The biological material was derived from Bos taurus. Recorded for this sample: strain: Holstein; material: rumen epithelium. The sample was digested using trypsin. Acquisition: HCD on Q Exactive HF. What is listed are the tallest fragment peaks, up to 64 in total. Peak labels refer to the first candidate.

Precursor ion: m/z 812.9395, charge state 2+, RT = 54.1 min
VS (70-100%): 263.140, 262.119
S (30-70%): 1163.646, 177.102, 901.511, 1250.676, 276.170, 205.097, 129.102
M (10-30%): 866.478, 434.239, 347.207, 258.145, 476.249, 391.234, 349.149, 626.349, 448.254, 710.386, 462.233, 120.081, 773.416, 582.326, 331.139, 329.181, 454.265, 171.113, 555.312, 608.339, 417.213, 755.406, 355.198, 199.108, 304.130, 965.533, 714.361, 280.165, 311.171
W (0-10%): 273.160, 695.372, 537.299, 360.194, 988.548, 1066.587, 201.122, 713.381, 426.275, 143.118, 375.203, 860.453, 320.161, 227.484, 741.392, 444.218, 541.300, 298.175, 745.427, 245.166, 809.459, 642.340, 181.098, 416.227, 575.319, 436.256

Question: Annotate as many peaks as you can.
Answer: y2+ +PF 263.140 | y3+ +K 391.234 | y6+ +TAF 710.386 | y7+ +V 809.459 | y8+ +G 866.478 | y10+ +TV 1066.587 | y11+ +P 1163.646 | y11++ 582.326 | y12+ +S 1250.676 | b2+ +GF 205.097 | b3+ +G 262.119 | b4+ +L 375.203 | b5+ +S 462.233 | b8-H2O+ 741.392 | a2+ 177.102 | a4+ 347.207 | a5+ 434.239 | internal-GL-CO 143.118 | internal-GL 171.113 | internal-PT-H2O 181.098 | internal-PT 199.108 | internal-LS 201.122 | internal-GLS 258.145 | internal-FK 276.170 | internal-LSP-H2O 280.165 | internal-LSP 298.175 | internal-TAF 320.161 | internal-GVTA 329.181 | internal-GLSP 355.198 | internal-TAFK 448.254 | internal-PTVGV 454.265 | internal-PTVGVT 555.312 | imm. F 120.081

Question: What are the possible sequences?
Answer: GFGLSPTVGVTAFKPF (0.99)

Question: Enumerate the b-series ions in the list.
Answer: b2, b3, b4 and b5.

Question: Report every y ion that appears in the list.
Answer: y2, y3, y6, y7, y8, y10, y11 and y12.

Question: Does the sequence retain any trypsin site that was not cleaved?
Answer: No.

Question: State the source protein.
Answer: Alpha-2-macroglobulin like 1 (A2ML1, F1MB32), residues 779 to 794.